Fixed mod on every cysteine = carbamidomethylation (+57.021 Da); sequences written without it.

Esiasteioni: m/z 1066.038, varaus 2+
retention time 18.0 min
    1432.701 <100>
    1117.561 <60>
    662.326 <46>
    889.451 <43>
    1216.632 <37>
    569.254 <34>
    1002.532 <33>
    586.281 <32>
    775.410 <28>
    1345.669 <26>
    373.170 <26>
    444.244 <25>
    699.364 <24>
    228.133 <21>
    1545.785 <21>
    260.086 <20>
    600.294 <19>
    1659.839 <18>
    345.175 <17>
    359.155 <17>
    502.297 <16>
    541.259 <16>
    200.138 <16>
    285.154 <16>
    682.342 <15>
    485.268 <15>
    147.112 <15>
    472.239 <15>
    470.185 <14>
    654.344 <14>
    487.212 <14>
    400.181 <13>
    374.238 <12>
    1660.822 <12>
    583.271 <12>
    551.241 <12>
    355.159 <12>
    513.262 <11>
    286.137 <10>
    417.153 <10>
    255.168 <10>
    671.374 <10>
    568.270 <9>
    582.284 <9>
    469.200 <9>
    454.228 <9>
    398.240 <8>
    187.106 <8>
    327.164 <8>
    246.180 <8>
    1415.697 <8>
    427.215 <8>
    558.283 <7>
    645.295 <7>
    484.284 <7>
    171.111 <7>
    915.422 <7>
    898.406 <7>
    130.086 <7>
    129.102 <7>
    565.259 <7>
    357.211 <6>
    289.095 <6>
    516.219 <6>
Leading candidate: VSDGLNISEVDLNLCQQVK
How sure: 0.99
Mods: only the fixed ones; Calculated monoisotopic mass: 2130.0627 Da; Explained intensity: 79%; Bond coverage: 16 of 18; From protein: Beta-ureidopropionase (pyd3, Q964D8); Protein positions: 336-354; Species: Dictyostelium discoideum; Observed mass: 2130.061 Da
Marked peaks: y(1)-H2O at 129.102, y(1)-NH3 at 130.086, y(1) at 147.112, int(GL) at 171.111, b(2) at 187.106, int(LN-CO) at 200.138, int(LN) at 228.133, y(2) at 246.180, int(SDG) at 260.086, int(GLN) at 285.154, int(DGL) at 286.137, int(CQ) at 289.095, y(3)-NH3 at 357.211, b(4) at 359.155, int(SDGL) at 373.170, y(3) at 374.238, int(GLNI) at 398.240, int(DGLN) at 400.181, int(CQQ) at 417.153, a(5) at 444.244, b(5)-H2O at 454.228, b(5) at 472.239, y(4)-H2O at 484.284, y(4)-NH3 at 485.268, y(4) at 502.297, int(NLCQ) at 516.219, a(6) at 558.283, b(6)-H2O at 568.270, b(6)-NH3 at 569.254, b(6) at 586.281, y(5)-NH3 at 645.295, y(5) at 662.326, b(7)-NH3 at 682.342, b(7) at 699.364, y(6) at 775.410, y(7) at 889.451, b(9)-NH3 at 898.406, y(8) at 1002.532, y(9) at 1117.561, y(10) at 1216.632, y(11) at 1345.669, y(12) at 1432.701, y(13) at 1545.785, y(14) at 1659.839

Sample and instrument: Species in the dataset: Dictyostelium discoideum and Salmonella enterica subsp. enterica serovar Typhimurium str. 14028S. The protease here was trypsin. Instrument used: Q Exactive. Fragmentation used: HCD.